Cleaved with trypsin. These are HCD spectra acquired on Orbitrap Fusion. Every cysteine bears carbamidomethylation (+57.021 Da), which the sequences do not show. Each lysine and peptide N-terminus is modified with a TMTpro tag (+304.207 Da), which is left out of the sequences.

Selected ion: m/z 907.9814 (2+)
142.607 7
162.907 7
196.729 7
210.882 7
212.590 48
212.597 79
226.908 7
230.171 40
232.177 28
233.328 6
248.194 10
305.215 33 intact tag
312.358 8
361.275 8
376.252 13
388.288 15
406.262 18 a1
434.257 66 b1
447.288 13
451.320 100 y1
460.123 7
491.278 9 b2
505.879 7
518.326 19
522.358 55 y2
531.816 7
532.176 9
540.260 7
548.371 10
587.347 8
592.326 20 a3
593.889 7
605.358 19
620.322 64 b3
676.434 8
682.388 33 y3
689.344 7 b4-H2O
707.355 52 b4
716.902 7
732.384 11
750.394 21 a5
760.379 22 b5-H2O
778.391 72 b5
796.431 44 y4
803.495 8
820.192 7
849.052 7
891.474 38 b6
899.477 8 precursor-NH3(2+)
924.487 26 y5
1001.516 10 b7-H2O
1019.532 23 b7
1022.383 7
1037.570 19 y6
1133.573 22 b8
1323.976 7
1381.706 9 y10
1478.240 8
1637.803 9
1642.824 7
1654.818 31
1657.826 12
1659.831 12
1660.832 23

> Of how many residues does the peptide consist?
The peptide has 11 residues.

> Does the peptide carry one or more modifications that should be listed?
No modification to report.

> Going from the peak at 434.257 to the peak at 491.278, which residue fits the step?
The distance between the peaks is 57.021, which fits the residue mass of glycine (G), 57.021.

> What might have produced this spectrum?
EGESALQNCAK
Confidence: 0.99